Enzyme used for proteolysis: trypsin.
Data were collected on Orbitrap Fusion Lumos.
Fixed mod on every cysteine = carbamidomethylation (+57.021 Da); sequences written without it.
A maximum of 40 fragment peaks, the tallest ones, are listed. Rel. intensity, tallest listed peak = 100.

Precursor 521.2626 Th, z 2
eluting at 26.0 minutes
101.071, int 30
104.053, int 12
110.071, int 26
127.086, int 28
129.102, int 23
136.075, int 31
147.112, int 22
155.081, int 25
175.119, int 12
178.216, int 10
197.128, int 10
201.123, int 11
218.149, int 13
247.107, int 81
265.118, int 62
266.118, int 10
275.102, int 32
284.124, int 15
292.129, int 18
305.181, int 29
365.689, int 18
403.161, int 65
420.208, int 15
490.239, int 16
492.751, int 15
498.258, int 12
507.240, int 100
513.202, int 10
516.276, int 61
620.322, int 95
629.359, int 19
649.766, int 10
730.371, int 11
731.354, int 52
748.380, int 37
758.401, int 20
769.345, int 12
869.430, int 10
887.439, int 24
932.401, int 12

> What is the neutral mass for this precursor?
By the relation M = (m/z − 1.00728) × 2, M is 1040.511 Da.

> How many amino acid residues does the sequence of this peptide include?
Residues: 10.

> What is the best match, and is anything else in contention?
{"GPEELPTGNK": "99%"}

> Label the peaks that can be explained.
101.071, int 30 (?)
104.053, int 12 (?)
110.071, int 26 (?)
127.086, int 28 (a2)
129.102, int 23 (y1-H2O)
136.075, int 31 (?)
147.112, int 22 (y1)
155.081, int 25 (b2)
175.119, int 12 (?)
178.216, int 10 (?)
197.128, int 10 (?)
201.123, int 11 (?)
218.149, int 13 (?)
247.107, int 81 (?)
265.118, int 62 (?)
266.118, int 10 (?)
275.102, int 32 (?)
284.124, int 15 (b3)
292.129, int 18 (?)
305.181, int 29 (?)
365.689, int 18 (?)
403.161, int 65 (?)
420.208, int 15 (?)
490.239, int 16 (?)
492.751, int 15 (y9 2+)
498.258, int 12 (?)
507.240, int 100 (?)
513.202, int 10 (?)
516.276, int 61 (y5)
620.322, int 95 (?)
629.359, int 19 (y6)
649.766, int 10 (?)
730.371, int 11 (?)
731.354, int 52 (?)
748.380, int 37 (?)
758.401, int 20 (y7)
769.345, int 12 (?)
869.430, int 10 (y8-H2O)
887.439, int 24 (y8)
932.401, int 12 (?)
Probably co-isolated: EYQLSDSAK, charge 2, m/z 520.75; its peaks: y2 218.149, y3 305.181, y4 420.208, y5 507.240, y6 620.322, y7 748.380